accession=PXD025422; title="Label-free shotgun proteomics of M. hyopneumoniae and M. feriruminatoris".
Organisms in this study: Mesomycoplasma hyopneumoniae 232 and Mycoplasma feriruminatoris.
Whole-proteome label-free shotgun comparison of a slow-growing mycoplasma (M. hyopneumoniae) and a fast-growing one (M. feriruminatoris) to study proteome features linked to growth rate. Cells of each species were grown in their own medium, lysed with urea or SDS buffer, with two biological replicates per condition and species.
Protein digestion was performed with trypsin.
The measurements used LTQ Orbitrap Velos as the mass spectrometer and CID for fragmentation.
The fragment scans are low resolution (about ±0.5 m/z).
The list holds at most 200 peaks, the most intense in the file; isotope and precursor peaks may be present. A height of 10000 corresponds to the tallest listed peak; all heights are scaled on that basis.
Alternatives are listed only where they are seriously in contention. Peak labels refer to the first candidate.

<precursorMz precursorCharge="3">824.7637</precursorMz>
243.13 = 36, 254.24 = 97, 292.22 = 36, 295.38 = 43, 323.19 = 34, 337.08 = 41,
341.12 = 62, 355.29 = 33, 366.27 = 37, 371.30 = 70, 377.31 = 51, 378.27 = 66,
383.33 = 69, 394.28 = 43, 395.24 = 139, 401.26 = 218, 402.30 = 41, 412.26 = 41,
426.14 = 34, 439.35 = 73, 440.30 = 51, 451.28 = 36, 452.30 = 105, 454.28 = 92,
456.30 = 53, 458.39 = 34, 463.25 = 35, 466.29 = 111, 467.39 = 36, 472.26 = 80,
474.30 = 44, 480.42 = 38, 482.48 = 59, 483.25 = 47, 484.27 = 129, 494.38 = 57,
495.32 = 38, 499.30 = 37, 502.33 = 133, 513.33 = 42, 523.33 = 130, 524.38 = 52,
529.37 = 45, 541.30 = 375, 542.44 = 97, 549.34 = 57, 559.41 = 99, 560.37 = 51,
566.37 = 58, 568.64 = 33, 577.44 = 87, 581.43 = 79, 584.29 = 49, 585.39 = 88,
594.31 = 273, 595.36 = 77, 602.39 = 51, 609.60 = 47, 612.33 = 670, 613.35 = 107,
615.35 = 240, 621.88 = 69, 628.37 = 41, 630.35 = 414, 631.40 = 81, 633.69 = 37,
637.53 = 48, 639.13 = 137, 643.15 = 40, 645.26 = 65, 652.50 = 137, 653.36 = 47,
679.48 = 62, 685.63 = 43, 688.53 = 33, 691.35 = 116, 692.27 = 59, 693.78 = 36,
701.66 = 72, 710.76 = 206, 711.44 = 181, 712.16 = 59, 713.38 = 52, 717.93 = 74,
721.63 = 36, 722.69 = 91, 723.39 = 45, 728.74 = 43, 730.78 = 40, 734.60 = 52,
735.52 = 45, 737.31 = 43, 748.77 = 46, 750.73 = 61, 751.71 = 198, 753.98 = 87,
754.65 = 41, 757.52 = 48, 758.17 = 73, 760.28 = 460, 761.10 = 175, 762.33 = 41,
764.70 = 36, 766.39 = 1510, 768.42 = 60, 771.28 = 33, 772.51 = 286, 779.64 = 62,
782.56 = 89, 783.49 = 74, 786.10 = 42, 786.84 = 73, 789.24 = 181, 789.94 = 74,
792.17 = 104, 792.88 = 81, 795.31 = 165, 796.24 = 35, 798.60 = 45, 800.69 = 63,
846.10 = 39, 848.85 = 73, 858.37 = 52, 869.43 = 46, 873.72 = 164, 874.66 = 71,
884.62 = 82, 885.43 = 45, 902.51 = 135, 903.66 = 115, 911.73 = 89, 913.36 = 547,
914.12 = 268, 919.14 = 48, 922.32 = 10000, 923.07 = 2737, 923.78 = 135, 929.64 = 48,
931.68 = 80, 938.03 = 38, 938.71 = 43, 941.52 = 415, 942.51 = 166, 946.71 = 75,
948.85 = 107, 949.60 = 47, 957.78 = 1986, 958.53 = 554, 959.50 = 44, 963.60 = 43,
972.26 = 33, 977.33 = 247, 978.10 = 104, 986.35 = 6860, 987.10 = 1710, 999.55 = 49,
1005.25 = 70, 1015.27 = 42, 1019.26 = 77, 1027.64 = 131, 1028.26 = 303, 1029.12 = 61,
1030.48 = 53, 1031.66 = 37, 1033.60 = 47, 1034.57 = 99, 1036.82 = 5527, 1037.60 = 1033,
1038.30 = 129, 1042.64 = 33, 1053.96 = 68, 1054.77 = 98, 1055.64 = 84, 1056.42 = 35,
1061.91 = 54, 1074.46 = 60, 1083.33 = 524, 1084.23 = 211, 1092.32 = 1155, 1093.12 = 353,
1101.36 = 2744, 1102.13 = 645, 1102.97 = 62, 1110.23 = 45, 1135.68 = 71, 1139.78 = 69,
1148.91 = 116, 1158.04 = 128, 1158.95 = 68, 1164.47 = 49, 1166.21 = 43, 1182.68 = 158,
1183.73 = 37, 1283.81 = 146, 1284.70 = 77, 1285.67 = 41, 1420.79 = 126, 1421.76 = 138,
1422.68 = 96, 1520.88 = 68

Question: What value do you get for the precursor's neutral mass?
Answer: That works out to 2471.269 Da: (m/z − 1.00728) × 3.

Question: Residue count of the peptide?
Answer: The peptide is 24 residues long.

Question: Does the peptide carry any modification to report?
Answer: No.

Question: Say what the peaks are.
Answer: 922.32 -> y(17)++; 986.35 -> y(19)++; 1036.82 -> y(20)++; 1101.36 -> y(21)++; 957.78 -> y(18)++; 766.39 -> b(15)++ or y(7)-NH3; 1092.32 -> y(21)-H2O++ or b(21)++; 612.33 -> b(7)-H2O; 760.28 -> y(14)++; 941.52 -> y(9); 630.35 -> b(7); 541.30 -> b(6)-H2O; 615.35 -> y(17)+++; 710.76 -> y(13)++; 942.51 -> y(9) iso1; 613.35 -> b(7)-H2O iso1; 542.44 -> b(6)-H2O iso1; 631.40 -> b(7) iso1

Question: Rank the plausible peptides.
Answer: ASIETGAPILVHTQLGTMAYEAAK, confident